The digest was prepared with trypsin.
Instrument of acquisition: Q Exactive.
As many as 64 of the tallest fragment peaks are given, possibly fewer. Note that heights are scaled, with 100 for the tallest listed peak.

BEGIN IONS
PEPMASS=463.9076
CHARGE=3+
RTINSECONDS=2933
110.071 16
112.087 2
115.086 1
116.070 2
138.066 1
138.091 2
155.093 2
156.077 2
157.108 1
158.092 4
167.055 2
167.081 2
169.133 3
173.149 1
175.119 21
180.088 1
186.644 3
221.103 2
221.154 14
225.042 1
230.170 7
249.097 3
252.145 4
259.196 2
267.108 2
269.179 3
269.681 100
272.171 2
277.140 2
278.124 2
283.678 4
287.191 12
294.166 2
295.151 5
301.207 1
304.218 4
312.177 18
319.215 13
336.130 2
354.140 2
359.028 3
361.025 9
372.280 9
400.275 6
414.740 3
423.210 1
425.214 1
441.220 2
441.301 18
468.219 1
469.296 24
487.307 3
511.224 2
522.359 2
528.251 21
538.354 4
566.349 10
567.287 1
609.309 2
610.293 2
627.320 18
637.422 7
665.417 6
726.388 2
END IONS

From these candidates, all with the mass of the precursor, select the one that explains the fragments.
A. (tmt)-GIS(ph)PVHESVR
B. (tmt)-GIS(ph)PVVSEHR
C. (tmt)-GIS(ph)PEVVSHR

(B)

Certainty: 0.99
Fragment annotation: y1 175.119; y2 312.177; y3 441.220; y4 528.251; y5 627.320; y6 726.388; b1 287.191; b2 400.275; y1-H2O 157.108; y1-NH3 158.092; y2-H2O 294.166; y2-NH3 295.151; y3-H2O 423.210; y4-NH3 511.224; y5-H2O 609.309; y5-NH3 610.293; b3-H3PO4 469.296; b4-H3PO4 566.349; b5-H3PO4 665.417; a1 259.196; a2 372.280; internal EH-H2O 249.097; internal EH 267.108; internal SEH-H2O 336.130; internal SEH 354.140; immonium H 110.071; immonium R-NH3 112.087; tag ion 230.170